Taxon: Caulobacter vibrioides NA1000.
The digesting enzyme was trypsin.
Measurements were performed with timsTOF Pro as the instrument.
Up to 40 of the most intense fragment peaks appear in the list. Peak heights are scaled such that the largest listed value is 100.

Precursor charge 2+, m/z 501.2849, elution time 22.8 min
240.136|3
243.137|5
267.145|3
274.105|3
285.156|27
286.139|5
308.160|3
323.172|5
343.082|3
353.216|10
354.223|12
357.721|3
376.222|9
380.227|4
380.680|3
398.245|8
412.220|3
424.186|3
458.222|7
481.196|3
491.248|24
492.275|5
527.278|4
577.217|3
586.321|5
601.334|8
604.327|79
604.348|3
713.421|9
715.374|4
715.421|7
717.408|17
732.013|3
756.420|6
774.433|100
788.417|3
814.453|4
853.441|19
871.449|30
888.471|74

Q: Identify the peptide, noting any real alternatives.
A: INGLLDQTK
Confidence in the match: 99%

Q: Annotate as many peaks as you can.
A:
  267.145 b3-H2O
  285.156 b3
  376.222 y3
  380.227 b4-H2O
  398.245 b4
  458.222 internal LDQT
  491.248 y4
  492.275 parent-H2O²⁺
  586.321 y5-H2O
  604.327 y5
  717.408 y6
  756.420 y7-H2O
  774.433 y7
  871.449 y8-NH3
  888.471 y8

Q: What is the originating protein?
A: Flagellar hook-associated protein FlgL (flgL, A0A0H3C873), residues 60 to 68.